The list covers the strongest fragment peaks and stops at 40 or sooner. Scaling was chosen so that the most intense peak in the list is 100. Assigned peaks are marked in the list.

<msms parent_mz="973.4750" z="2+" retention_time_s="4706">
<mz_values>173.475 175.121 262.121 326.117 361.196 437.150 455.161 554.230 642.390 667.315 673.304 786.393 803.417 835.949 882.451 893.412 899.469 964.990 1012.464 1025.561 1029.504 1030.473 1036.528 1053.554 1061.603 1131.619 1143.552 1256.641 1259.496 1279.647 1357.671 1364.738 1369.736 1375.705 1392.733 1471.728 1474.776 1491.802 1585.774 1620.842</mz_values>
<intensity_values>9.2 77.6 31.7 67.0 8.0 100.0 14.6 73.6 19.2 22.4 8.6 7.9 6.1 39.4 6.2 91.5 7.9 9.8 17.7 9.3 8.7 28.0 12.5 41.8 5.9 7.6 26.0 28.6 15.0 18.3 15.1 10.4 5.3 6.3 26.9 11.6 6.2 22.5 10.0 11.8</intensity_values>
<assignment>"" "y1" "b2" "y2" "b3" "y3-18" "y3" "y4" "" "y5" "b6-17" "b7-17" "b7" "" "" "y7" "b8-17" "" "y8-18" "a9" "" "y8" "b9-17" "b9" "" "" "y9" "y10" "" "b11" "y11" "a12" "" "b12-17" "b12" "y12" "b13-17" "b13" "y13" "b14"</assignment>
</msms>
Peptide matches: {"FNVNNTILHPEIVEC[Trioxidation]R": "strong, 90%"}
PTMs: trioxidation on C15 | Monoisotopic mass: 1944.9364 Da | Error: -0.5 ppm | Share of listed intensity explained: 87% | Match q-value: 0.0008 | Precursor neutral mass: 1944.935 Da | Stretches of unproven order: F1-N2, P10-E11

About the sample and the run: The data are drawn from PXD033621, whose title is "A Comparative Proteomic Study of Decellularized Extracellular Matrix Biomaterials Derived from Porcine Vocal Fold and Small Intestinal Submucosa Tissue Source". The biological source of the sample is Sus scrofa. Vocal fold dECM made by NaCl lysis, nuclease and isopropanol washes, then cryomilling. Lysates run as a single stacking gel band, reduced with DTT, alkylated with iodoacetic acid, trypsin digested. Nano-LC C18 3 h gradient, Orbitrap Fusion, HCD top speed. The sample: material: small intestinal submucosa; treatment: decellularized (commercial). Peptides were generated by digestion with trypsin. MS used: Orbitrap Fusion.